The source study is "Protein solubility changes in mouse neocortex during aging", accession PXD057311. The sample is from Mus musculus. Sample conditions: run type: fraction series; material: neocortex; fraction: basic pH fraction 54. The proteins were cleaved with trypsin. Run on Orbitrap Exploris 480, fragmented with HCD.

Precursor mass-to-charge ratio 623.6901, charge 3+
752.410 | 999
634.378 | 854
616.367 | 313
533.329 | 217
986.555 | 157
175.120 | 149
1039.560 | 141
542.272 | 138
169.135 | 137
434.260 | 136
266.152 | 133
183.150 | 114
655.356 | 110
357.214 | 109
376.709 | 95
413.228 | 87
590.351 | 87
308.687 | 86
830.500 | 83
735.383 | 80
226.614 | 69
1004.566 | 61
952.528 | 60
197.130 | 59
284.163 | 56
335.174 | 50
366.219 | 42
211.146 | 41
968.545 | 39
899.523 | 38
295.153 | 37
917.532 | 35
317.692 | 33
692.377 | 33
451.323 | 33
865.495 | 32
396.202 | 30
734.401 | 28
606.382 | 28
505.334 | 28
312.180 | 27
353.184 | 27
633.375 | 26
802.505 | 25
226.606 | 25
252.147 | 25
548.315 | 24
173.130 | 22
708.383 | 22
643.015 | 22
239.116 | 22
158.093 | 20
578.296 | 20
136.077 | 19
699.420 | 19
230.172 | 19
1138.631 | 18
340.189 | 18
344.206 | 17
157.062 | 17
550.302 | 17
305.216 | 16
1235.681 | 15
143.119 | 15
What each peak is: {"158.09": "y(1)-NH3", "169.14": "internal PV-CO", "175.12": "y(1)", "183.15": "internal IP-CO", "197.13": "internal PV", "211.15": "internal IP", "239.12": "internal TH", "266.15": "internal PVS-H2O", "284.16": "internal PVS", "295.15": "y(2)-NH3", "305.22": "whole tag", "312.18": "y(2)", "340.19": "internal PIE", "376.71": "y(6)++", "396.20": "y(3)-NH3", "413.23": "y(3)", "434.26": "b(1)", "505.33": "a(2)", "533.33": "b(2)", "542.27": "y(4)", "578.30": "internal PIETH", "606.38": "a(3)", "616.37": "b(3)-H2O", "634.38": "b(3)", "655.36": "y(5)", "734.40": "y(6)-H2O", "735.38": "y(6)-NH3", "752.41": "y(6)", "802.51": "a(5)", "830.50": "b(5)", "865.50": "y(7)", "899.52": "b(6)-H2O", "917.53": "b(6)", "952.53": "y(8)", "986.56": "b(7)-H2O", "1004.57": "b(7)", "1039.56": "y(9)", "1138.63": "y(10)", "1235.68": "y(11)"}
ID: [TMTpro]-EVTPVSSIPIETHR, probability 99%
Elemental formula: C76[13C]7H138N20[15N]2O26
Calculated mass: 1868.0328 Da
Error: +8.4 ppm
Cleavages seen: 13 of 13
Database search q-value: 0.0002
Precursor neutral mass: 1868.048 Da
Order not shown by the fragments: none